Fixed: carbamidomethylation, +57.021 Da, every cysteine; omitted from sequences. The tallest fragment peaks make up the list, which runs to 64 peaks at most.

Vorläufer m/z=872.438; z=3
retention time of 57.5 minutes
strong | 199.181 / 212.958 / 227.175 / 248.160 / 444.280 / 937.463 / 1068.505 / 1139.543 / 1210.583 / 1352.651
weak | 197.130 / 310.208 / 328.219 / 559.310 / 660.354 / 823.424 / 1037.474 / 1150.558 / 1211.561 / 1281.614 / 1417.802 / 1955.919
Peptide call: LITAYHEGGHALAAAAMNYTDPVTK
Est. probability: 0.99
Lower-ranked matches: none in contention
Calculated monoisotopic mass: 2614.2850 Da
Matched intensity: 93%
Backbone bonds with an ion: 14 of 24
Measured neutral mass: 2614.292 Da
Interpreted peaks:
197.130	internal PV
199.181	a2
227.175	b2
248.160	y2
310.208	b3-H2O
328.219	b3
444.280	y4
559.310	y5
660.354	y6
823.424	y7
937.463	y8
1068.505	y9
1139.543	y10
1150.558	b11
1210.583	y11
1281.614	y12
1352.651	y13
1955.919	b19

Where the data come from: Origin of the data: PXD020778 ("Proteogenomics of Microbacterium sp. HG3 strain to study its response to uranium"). Sample source (organism): Microbacterium sp. Experimental condition: strain: HG3. Protease: trypsin. For these measurements the instrument was Q Exactive HF.